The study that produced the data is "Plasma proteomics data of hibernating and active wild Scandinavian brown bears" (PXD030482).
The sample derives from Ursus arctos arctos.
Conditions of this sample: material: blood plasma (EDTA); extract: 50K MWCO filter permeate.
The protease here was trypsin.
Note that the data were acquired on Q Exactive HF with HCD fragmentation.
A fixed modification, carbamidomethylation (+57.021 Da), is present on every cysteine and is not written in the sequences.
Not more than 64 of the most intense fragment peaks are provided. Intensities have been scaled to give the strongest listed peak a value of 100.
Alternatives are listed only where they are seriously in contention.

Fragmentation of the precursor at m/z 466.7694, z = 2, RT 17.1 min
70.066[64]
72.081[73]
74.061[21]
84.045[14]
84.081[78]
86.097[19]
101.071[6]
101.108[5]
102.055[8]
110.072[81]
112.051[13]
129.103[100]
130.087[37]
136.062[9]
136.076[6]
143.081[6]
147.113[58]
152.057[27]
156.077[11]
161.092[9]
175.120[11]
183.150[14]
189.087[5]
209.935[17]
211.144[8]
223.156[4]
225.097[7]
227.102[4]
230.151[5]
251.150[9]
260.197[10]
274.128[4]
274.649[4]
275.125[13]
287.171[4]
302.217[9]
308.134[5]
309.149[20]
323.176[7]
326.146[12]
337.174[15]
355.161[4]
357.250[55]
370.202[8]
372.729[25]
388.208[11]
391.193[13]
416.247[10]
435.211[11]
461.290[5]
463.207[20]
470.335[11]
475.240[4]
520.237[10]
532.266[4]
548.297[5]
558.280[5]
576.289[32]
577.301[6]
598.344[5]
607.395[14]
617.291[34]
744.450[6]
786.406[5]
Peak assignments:
147.113 y1+ +K
260.197 y2+ +L
357.250 y3+ +P
470.335 y4+ +L
607.395 y5+ +H
744.450 y6+ +H
372.729 y6++
416.247 y7++ +S
189.087 b2+ +TS
326.146 b3+ +H
463.207 b4+ +H
576.289 b5+ +L
337.174 b6++ +P
129.103 y1-H2O+
130.087 y1-NH3+
308.134 b3-H2O+
558.280 b5-H2O+
74.061 a1+
161.092 a2+
435.211 a4+
548.297 a5+
183.150 LP-CO internal
211.144 LP internal
223.156 HL-CO internal
225.097 SH internal
251.150 HL internal
275.125 HH internal
388.208 HHL internal
461.290 HLPL internal
475.240 SHHL internal
70.066 P immonium
84.081 K-NH3 immonium
86.097 L/I immonium
101.108 K immonium
110.072 H immonium
Hits: {"TSHHLPLK": "confident"}
Mods: none
Precursor mass error: +0.3 ppm
Bond coverage: 7 of 7
Precursor neutral mass: 931.524 Da
Specificity: one end was not made by the enzyme
Stretches of unproven order: none